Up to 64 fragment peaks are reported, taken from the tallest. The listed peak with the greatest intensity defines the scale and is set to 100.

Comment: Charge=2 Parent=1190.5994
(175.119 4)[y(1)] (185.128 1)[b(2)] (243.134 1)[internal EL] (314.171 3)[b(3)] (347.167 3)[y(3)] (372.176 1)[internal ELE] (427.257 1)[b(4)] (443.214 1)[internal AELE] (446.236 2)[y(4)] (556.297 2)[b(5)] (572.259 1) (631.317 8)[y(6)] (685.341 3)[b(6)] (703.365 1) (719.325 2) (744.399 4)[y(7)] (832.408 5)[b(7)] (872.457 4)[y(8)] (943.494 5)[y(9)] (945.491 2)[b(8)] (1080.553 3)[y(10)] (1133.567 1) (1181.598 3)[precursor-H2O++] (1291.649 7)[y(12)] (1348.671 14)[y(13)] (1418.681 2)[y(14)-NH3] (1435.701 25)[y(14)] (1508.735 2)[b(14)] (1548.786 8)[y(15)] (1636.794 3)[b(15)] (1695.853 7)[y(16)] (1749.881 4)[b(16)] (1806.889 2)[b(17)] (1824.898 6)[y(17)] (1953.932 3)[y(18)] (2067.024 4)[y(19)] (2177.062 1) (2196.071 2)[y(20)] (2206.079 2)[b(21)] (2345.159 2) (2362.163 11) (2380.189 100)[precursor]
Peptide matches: {"LAELEEFISGPNHAQIGQVGDR": "confident, 99%"}
Calculated monoisotopic mass: 2379.1819 Da
Precursor mass error: +1.0 ppm
Species: Nematostella vectensis

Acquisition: The origin of the sample is Nematostella vectensis. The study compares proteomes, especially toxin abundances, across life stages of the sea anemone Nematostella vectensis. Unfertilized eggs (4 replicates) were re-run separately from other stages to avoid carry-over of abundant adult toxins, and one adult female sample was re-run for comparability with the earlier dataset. Proteins were cut into peptides with trypsin. Spectrometer: Q Exactive. Fragment peaks have been charge-reduced to 1+ wherever their charge could be determined.